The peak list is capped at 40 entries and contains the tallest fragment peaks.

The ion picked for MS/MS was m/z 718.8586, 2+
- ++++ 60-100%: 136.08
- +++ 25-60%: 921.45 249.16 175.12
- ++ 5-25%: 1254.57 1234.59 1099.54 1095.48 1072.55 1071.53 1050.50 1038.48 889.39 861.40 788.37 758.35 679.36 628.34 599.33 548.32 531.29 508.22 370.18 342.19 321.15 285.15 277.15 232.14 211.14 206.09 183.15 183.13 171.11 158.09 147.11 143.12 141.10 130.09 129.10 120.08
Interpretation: [+26.0157]-RGFEGGQMPLYR (85%); alternatively anything else (15%)
PTMs: an acetaldehyde adduct on the N-terminus
Share of listed intensity explained: 68%
Bonds covered: 7 of 11
From protein: Large ribosomal subunit protein uL15 (rplO, B4F1K3)
Location: 48-59
Neutral mass: 1435.703 Da
What each peak is: y1 (175.12), y4 (548.32), y5 (679.36), y8 (921.45), y9 (1050.50), y11 (1254.57), b1 (183.13), b7 (758.35), b8 (889.39), b10 (1099.54), y1-NH3 (158.09), y2-NH3 (321.15), y4-NH3 (531.29), b3-NH3 (370.18), a8 (861.40), a10 (1071.53), int PL-CO (183.15), int PL (211.14), int LY-CO (249.16), int LY (277.15), immonium F (120.08), immonium Y (136.08)

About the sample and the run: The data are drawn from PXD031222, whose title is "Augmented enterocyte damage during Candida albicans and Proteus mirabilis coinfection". The study covers Candida albicans and Proteus mirabilis HI4320. Sample details: strain: HI4320; medium: KBM cell culture medium; treatment: none (unconditioned medium); time: 5 h. Proteolysis: trypsin. The mass spectrometer used for acquisition was Q Exactive HF.